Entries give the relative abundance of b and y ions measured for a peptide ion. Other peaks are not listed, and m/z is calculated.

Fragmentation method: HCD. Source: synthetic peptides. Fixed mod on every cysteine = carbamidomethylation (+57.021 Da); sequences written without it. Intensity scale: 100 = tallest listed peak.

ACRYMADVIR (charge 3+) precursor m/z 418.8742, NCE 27
(175.119 24) y1+
(194.139 2) y3++
(194.592 4) b3++
(232.075 3) b2+
(276.123 9) b4++
(288.203 37) y2+
(341.644 4) b5++
(387.271 55) y3+
(388.176 19) b3+
(434.676 3) b7++
(502.298 91) y4+
(512.274 31) y8++
(551.240 33) b4+
(573.336 100) y5+
(592.289 90) y9++
(682.280 33) b5+
(704.376 11) y6+
(753.317 8) b6+
(867.439 3) y7+
(868.344 13) b7+

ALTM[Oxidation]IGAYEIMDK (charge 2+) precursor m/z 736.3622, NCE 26
(147.113 7) y1+
(185.128 11) b2+
(262.140 11) y2+
(286.176 16) b3+
(393.180 19) y3+
(433.212 20) b4+
(506.264 14) y4+
(546.296 17) b5+
(593.778 10) y10++
(603.317 3) b6+
(635.307 17) y5+
(644.302 44) y11++
(700.844 3) y12++
(798.370 14) y6+
(869.407 13) y7+
(926.429 100) y8+
(966.460 3) b9+
(1039.513 43) y9+
(1186.548 11) y10+
(1287.596 14) y11+

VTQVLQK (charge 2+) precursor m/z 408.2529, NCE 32
(147.113 64) y1+
(201.123 100) b2+
(275.171 51) y2+
(329.182 47) b3+
(388.255 68) y3+
(487.324 60) y4+
(615.382 50) y5+
(716.430 99) y6+

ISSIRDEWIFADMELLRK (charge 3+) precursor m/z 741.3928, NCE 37
(147.113 6) y1+
(201.123 12) b2+
(303.214 7) y2+
(395.236 3) y6++
(416.298 7) y3+
(452.750 2) y7++
(488.268 3) y8++
(494.248 9) b8++
(529.382 24) y4+
(557.341 2) b5+
(561.802 4) y9++
(658.425 28) y5+
(672.367 3) b6+
(789.465 49) y6+
(801.410 52) b7+
(904.492 53) y7+
(960.482 6) b16++
(975.529 52) y8+
(987.489 100) b8+
(1055.043 17) y17++
(1100.573 49) b9+
(1122.598 58) y9+
(1235.682 3) y10+
(1247.642 6) b10+
(1433.706 4) b12+

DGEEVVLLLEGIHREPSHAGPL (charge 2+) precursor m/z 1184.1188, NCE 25
(431.141 4) b4+
(494.272 13) y5+
(530.209 13) b5+
(629.278 15) b6+
(635.836 5) y12++
(678.357 56) y7+
(742.362 19) b7+
(807.400 25) y8+
(813.442 9) y15++
(855.446 29) b8+
(869.984 13) y16++
(919.518 7) y17++
(963.501 31) y9+
(968.530 19) b9+
(969.052 9) y18++
(1006.016 61) b18++
(1033.573 9) y19++
(1041.534 100) b19++
(1070.045 75) b20++
(1097.573 14) b10+
(1100.560 35) y10+
(1118.572 12) b21++
(1126.605 78) y21++
(1154.594 12) b11+
(1270.665 34) y12+
(1399.708 10) y13+

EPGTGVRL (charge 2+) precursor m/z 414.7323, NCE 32
(132.102 9) y1+
(273.174 3) y5++
(288.203 19) y2+
(350.211 8) y7++
(387.271 16) y3+
(444.293 100) y4+
(545.341 16) y5+
(602.362 95) y6+
(699.415 3) y7+

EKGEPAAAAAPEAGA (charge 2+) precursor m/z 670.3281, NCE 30
(147.076 17) y2+
(218.114 19) y3+
(258.145 3) b2+
(315.166 2) b3+
(347.156 3) y4+
(377.690 3) b8++
(413.209 11) b9++
(444.209 100) y5+
(448.727 9) b10++
(515.246 22) y6+
(541.262 1) b5+
(561.775 12) b12++
(586.283 4) y7+
(597.293 7) b13++
(612.299 5) b6+
(625.804 4) b14++
(657.320 5) y8+
(683.336 9) b7+
(728.357 2) y9+
(754.373 10) b8+
(825.410 17) b9+
(896.447 67) y11+
(1122.543 15) b12+
(1193.580 4) b13+